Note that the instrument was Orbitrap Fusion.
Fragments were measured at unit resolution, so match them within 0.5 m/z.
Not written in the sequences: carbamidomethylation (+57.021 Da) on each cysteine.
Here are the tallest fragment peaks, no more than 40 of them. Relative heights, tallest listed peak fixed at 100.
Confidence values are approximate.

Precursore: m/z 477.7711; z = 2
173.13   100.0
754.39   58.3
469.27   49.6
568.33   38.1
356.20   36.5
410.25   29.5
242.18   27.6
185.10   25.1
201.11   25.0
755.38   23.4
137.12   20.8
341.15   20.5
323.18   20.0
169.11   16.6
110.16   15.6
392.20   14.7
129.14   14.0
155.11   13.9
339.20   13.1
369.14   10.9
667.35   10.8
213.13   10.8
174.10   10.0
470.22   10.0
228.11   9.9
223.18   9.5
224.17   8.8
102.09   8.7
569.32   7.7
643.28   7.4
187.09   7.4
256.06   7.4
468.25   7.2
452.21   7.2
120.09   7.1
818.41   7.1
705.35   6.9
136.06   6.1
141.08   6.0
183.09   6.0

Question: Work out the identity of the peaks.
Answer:
155.11: y1 +K[+8.0142]
242.18: y2 +S
356.20: y3 +N
469.27: y4 +I
568.33: y5 +V
341.15: y6 2+ +L
187.09: b2 +EG
137.12: y1-H2O
339.20: y3-NH3
452.21: y4-NH3
169.11: b2-H2O
256.06: b3-H2O
369.14: b4-H2O
468.25: b5-H2O
102.09: a1
470.22: y4 isotope
569.32: y5 isotope

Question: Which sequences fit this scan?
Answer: EGSLVINSK[+8.0142]
Probability: 99%

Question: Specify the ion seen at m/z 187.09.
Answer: m/z: 187.09 | Ion: b2 | Description: the first 2 residues (EG), charge 1+

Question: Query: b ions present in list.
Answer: b2.

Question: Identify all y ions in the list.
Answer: y1, y2, y3, y4, y5 and y6.

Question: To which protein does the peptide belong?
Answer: FACT complex subunit SPT16 (SUPT16H, Q9Y5B9), residues 358 to 366.